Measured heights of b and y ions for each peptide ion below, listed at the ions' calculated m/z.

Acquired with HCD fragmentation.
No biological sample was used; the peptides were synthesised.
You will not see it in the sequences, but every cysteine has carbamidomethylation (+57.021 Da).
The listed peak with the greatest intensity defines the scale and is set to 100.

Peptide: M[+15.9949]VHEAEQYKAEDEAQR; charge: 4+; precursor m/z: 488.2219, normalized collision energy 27
152.092: 1 y2++
175.119: 17 y1
187.611: 12 y3++
247.111: 3 b2
252.132: 1 y4++
257.110: 4 b4++
292.628: 8 b5++
303.178: 74 y2
309.646: 3 y5++
357.150: 17 b6++
374.215: 100 y3
384.170: 7 b3
401.854: 1 b10+++
409.686: 1 y7++
413.198: 2 y10+++
421.179: 10 b7++
444.868: 2 b11+++
456.213: 6 y11+++
473.733: 20 y8++
483.210: 2 b12+++
502.711: 1 b8++
503.257: 25 y4
513.213: 11 b4
522.906: 1 y13+++
555.265: 54 y9++
566.758: 2 b9++
568.592: 10 y14+++
584.250: 23 b5
601.615: 8 y15+++
602.277: 21 b10++
618.284: 18 y5
619.294: 34 y10++
666.798: 20 b11++
683.815: 19 y11++
713.292: 24 b6
719.334: 5 y12++
724.312: 55 b12++
747.327: 8 y6
783.855: 4 y13++
788.833: 12 b13++
818.364: 22 y7
824.351: 1 b14++
841.351: 9 b7
946.459: 3 y8
1004.414: 8 b8
1109.522: 1 y9

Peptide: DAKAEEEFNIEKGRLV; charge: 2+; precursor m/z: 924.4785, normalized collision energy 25
315.166: 7 b3
386.203: 24 b4
444.293: 44 y4
515.246: 17 b5
572.388: 39 y5
644.289: 21 b6
701.430: 30 y6
767.399: 35 y13++
773.331: 17 b7
809.397: 41 b14++
814.515: 11 y7
831.446: 52 y14++
865.939: 40 b15++
866.965: 100 y15++
920.400: 13 b8
928.557: 24 y8
1034.443: 6 b9
1075.626: 33 y9
1147.527: 13 b10
1204.668: 25 y10
1276.569: 15 b11
1333.711: 22 y11
1404.664: 11 b12
1462.754: 29 y12
1533.791: 26 y13

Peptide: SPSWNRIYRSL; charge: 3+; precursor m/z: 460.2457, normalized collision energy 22
132.102: 11 y1
185.092: 19 b2
272.124: 2 b3
461.267: 8 y7++
538.298: 3 y4
554.307: 14 y8++
597.823: 100 y9++
646.349: 22 y10++
651.382: 2 y5

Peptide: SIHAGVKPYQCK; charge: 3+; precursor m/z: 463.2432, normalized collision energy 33
147.113: 30 y1
201.123: 9 b2
307.143: 59 y2
338.182: 35 b3
348.163: 58 y5++
409.219: 11 b4
412.210: 9 y6++
435.202: 26 y3
466.241: 50 b5
525.774: 47 y9++
565.309: 21 b6
594.303: 51 y10++
598.265: 30 y4
695.318: 100 y5
823.413: 10 y6
979.503: 16 y8

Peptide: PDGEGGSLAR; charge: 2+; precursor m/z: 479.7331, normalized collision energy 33
175.119: 10 y1
213.087: 32 b2
246.156: 2 y2
270.108: 15 b3
359.240: 2 y3
399.151: 9 b4
446.272: 3 y4
503.294: 11 y5
560.315: 57 y6
600.226: 3 b7
689.358: 12 y7
746.379: 81 y8
861.406: 100 y9